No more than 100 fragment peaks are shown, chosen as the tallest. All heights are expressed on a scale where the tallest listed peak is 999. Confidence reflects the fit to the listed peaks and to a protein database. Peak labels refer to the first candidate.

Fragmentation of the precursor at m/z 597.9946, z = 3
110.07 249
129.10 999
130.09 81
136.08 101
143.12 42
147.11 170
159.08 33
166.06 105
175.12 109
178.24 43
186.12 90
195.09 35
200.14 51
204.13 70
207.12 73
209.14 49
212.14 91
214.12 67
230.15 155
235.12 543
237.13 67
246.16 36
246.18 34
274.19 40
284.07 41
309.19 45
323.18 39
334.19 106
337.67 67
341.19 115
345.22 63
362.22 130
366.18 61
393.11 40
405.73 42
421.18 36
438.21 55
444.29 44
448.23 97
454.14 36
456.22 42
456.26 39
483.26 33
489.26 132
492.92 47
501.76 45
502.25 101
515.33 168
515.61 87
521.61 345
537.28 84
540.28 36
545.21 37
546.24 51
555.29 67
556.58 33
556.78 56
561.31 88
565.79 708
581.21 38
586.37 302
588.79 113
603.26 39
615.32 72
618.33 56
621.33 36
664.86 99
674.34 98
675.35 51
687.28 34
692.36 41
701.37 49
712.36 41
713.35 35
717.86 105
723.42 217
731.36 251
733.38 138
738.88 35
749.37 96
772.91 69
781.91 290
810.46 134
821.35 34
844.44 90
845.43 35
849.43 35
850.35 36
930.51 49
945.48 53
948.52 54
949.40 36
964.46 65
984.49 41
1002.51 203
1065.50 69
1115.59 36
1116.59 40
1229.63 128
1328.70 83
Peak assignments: no assignments
Peptide: unassigned
Neutral mass: 1790.962 Da

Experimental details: Biological source: Prevotella intermedia ATCC 25611 = DSM 20706. Sample conditions: strain: ATCC 25611; medium: brain-heart infusion and tryptic soy broth with hemin, vitamin K and cysteine; time: 24 h growth. Proteins were subjected to digestion with trypsin. The mass spectrometer was Orbitrap Fusion Lumos.